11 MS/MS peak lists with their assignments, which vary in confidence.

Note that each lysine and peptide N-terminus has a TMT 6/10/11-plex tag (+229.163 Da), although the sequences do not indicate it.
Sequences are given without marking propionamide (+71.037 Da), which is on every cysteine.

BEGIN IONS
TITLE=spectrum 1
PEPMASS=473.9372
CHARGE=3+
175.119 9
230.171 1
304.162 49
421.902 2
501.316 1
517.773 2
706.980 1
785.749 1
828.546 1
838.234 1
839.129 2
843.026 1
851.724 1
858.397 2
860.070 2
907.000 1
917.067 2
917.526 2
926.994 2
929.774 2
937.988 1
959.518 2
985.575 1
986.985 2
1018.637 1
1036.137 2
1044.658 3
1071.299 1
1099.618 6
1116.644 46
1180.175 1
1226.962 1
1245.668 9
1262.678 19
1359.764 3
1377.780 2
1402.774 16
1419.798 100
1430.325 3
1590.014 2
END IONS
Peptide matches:
#1 RKEEDER: fairly confident
Calculated monoisotopic mass: 1418.7883 Da
Share of listed intensity explained: 70%
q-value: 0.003
Protein's organism: Mus musculus
Peak annotations: 1419.798 precursor, 304.162 y2, 1116.644 b5, 175.119 y1, 1099.618 b5-NH3, 517.773 y6^2+, 501.316 b4^2+, 230.171 cleaved tag

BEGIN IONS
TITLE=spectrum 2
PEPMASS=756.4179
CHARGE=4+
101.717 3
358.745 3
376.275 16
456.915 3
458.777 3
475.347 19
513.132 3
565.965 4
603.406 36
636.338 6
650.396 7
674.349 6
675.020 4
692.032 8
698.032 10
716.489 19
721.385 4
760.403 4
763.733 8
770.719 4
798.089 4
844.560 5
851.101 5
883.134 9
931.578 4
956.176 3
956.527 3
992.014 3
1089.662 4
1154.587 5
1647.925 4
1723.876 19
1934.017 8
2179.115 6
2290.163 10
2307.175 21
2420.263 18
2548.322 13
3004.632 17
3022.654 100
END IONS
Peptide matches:
#1 ALCAEADRLQQSHPLSASQIQVK: fairly confident
Calculated monoisotopic mass: 3021.6435 Da
Share of listed intensity explained: 75%
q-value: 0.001
Protein's organism: Mus musculus
Peak annotations: 3022.654 precursor, 603.406 y3, 2307.175 b19, 1723.876 b13, 716.489 y4, 475.347 y2, 2420.263 b20, 376.275 y1, 2548.322 b21, 698.032 b17^3+, 2290.163 b19-NH3, 883.134 b22^3+, 1934.017 b15, 650.396 y10^2+, 2179.115 b18, 674.349 b16^3+, 931.578 y6, 358.745 y4^2+

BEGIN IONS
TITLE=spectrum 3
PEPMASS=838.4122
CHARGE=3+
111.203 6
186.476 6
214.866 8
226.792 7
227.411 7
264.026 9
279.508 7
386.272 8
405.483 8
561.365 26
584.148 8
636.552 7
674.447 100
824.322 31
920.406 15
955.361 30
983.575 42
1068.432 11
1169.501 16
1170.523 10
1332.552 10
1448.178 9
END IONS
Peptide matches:
#1 LAFLPPDPTYTLMCDESGSR: fairly confident
Calculated monoisotopic mass: 2512.2181 Da
Share of listed intensity explained: 74%
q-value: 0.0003
Protein's organism: Mus musculus
Peak annotations: 674.447 b4, 983.575 b7, 824.322 y7, 955.361 y8, 561.365 b3, 1169.501 y10, 920.406 y16^2+, 1068.432 y9, 1332.552 y11

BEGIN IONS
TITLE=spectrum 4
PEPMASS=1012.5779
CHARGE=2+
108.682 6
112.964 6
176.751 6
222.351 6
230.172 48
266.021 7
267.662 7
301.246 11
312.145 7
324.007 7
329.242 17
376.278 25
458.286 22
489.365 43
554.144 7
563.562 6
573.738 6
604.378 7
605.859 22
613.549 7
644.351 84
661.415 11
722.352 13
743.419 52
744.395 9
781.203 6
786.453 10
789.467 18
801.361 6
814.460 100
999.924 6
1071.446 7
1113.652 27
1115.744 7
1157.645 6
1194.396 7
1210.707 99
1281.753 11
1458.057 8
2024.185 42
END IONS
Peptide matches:
#1 VEADVAPPQVQGDLK: confident
Calculated monoisotopic mass: 2023.1356 Da
Share of listed intensity explained: 73%
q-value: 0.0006
Protein's organism: Mus musculus
Peak annotations: 814.460 b6, 1210.707 y9, 644.351 b4, 743.419 b5, 230.172 cleaved tag, 489.365 y2, 1113.652 y8, 376.278 y1, 458.286 b2, 605.859 y9^2+, 789.467 y5, 329.242 b1, 661.415 y4, 1281.753 y10, 301.246 a1

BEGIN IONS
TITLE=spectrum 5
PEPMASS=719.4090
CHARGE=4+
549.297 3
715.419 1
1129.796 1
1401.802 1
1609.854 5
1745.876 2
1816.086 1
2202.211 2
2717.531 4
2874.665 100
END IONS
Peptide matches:
#1 ACALSIAESCRPGDKVPSIK: tentative
Peak annotations: 2202.211 b16, 1745.876 b14, 1816.086 y12

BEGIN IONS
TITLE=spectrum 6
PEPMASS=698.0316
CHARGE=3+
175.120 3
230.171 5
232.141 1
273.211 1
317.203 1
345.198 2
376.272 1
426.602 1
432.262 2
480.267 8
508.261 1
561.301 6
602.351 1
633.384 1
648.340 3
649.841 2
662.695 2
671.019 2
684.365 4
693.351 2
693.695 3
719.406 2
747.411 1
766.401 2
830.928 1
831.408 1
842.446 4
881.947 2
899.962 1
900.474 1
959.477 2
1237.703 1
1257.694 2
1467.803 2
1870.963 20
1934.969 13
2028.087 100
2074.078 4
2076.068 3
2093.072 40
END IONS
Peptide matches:
#1 DYM[Oxidation]FSGLKDETVGR: fairly confident
Calculated monoisotopic mass: 2091.0712 Da
Share of listed intensity explained: 14%
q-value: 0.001
Protein's organism: Mus musculus
Peak annotations: 480.267 a2, 561.301 y5, 230.171 cleaved tag, 175.120 y1, 1467.803 b9-CH4SO, 345.198 b1, 766.401 b9^2+, 719.406 y11^2+, 432.262 y4, 830.928 b10^2+, 232.141 y2, 508.261 b2, 602.351 y9^2+, 317.203 a1

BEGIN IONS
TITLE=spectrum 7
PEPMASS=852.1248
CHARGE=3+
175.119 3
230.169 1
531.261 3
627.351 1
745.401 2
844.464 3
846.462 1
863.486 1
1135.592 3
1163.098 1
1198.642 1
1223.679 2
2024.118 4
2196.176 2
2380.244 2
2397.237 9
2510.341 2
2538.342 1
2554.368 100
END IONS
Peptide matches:
#1 EGDTLVLTCAVTGNPRPNQIR: fairly confident
Calculated monoisotopic mass: 2553.3536 Da
Share of listed intensity explained: 88%
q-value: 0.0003
Protein's organism: Mus musculus
Peak annotations: 2554.368 precursor, 2024.118 y18, 844.464 b6, 531.261 b3, 175.119 y1, 1135.592 y10-NH3, 2380.244 b20, 2196.176 y20, 745.401 b5, 863.486 y7-NH3, 846.462 precursor-NH3^3+, 627.351 y5, 230.169 cleaved tag

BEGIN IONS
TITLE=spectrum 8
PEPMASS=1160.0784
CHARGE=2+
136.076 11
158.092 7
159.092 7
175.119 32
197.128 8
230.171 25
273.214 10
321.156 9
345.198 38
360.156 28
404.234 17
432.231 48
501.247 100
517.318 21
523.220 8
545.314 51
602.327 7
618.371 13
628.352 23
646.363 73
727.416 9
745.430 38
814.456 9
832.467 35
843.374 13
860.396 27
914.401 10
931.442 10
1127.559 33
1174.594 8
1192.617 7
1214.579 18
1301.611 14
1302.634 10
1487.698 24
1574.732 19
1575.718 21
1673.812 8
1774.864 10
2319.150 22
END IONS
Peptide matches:
#1 DSLTVSWSSPVAPFDYYR: confident
Calculated monoisotopic mass: 2318.1422 Da
Share of listed intensity explained: 95%
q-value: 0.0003
Protein's organism: Mus musculus
Peak annotations: 501.247 y3, 646.363 b4, 545.314 b3, 432.231 b2, 345.198 b1, 745.430 b5, 832.467 b6, 1127.559 y9, 175.119 y1, 360.156 internal PFD, 860.396 y6, 230.171 cleaved tag, 1487.698 y12, 628.352 b4-H2O, 2319.150 precursor, 517.318 a3, 1574.732 y13, 1214.579 y10, 404.234 a2, 1301.611 y11, 618.371 a4, 843.374 y6-NH3, 136.076 immonium Y, 914.401 y7-NH3, 931.442 y7, 1774.864 y15, 321.156 y2-NH3, 814.456 b6-H2O, 727.416 b5-H2O, 523.220 internal PFDY, 1673.812 y14, 1174.594 b9-H2O, 197.128 internal PV, 158.092 y1-NH3, 1192.617 b9, 159.092 immonium W

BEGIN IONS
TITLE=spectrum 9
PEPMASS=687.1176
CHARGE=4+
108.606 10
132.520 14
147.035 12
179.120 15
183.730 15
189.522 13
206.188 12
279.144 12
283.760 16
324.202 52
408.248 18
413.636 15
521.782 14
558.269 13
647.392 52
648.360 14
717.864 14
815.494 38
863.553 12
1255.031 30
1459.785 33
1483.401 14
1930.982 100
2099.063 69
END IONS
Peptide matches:
#1 SDAAPAASDSKPSSAEPAPSSK: tentative
Peak annotations: 1930.982 b16, 2099.063 b18, 324.202 y4^2+, 647.392 y4, 815.494 y6, 1459.785 b11, 408.248 y6^2+

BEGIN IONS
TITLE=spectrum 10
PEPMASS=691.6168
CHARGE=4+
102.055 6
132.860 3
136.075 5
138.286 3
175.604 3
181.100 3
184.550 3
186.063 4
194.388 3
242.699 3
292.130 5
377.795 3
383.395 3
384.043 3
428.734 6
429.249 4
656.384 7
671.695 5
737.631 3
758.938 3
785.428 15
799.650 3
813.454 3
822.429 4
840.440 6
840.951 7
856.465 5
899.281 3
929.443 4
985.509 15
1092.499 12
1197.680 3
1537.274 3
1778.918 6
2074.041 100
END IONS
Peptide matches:
#1 TEPVEAEVESTPHPQPLSTEK: fairly confident
Calculated monoisotopic mass: 2762.4380 Da
Share of listed intensity explained: 20%
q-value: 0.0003
Protein's organism: Mus musculus
Peak annotations: 985.509 b7, 785.428 b5, 656.384 b4, 840.440 y13^2+, 102.055 immonium E, 856.465 b6

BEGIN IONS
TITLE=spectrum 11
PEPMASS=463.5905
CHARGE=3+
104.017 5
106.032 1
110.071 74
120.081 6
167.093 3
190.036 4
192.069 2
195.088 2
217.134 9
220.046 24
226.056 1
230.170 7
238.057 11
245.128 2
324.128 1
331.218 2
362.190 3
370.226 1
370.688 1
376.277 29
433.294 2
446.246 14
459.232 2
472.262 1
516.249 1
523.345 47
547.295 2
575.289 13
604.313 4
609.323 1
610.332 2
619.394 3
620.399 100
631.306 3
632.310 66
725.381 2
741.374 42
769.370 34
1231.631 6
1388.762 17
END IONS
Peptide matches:
#1 TDEGHPFK: fairly confident
#2 SEEGHPFK: doubtful
Calculated monoisotopic mass: 1387.7502 Da
Share of listed intensity explained: 86%
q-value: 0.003
Protein's organism: Mus musculus
Peak annotations (top candidate): 620.399 y3, 110.071 immonium H, 632.310 b4, 523.345 y2, 741.374 a5, 769.370 b5, 376.277 y1, 1388.762 precursor, 446.246 b2, 575.289 b3, 217.134 internal PF-CO, 230.170 cleaved tag, 120.081 immonium F, 604.313 a4, 167.093 internal GH-CO, 195.088 internal GH, 547.295 a3, 245.128 internal PF, 331.218 b1, 472.262 y6^2+, 324.128 internal EGH

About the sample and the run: Species sampled: Mus musculus. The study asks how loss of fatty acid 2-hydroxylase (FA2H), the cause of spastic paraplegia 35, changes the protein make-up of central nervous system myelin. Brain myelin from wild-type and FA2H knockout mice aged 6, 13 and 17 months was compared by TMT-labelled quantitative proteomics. Peptides were produced with trypsin as the protease. Instrument = LTQ Orbitrap Velos. The software merged each recognised isotope cluster into one peak at charge 1.